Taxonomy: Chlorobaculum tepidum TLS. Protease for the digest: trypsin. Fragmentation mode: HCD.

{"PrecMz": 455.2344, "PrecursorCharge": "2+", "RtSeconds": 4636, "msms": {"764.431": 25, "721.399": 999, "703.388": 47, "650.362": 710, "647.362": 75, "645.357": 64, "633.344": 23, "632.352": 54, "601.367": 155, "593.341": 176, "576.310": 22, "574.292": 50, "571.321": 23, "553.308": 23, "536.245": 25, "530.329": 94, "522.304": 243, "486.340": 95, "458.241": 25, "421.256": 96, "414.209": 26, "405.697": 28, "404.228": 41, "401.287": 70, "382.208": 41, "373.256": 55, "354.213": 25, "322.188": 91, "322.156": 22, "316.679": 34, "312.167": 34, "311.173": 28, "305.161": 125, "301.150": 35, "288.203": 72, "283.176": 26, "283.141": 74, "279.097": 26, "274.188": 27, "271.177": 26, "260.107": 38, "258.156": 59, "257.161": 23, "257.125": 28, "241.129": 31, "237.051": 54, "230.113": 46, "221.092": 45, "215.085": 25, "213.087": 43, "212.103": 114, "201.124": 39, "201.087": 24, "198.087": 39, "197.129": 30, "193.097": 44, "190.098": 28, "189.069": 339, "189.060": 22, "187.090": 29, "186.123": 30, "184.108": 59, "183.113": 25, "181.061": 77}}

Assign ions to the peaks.
183.113  int TV-18
189.069  b_2
201.124  int TV
212.103  int GAT-18
230.113  int GAT
260.107  b_3
301.150  int AGAT
305.161  y_2-17
316.679  y_6-18^2
322.188  y_2
404.228  y_3-17
421.256  y_3
522.304  y_4
576.310  y_5-17
593.341  y_5
632.352  y_6-18
650.362  y_6
703.388  y_7-18
721.399  y_7

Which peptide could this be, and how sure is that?
GMAGATVFR (confidence 0.99)

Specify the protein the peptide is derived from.
Uncharacterized protein (CT2101, Q8KAQ5), residues 36 to 44.

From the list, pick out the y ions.
y2, y3, y4, y5, y6 and y7.

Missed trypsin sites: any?
None present.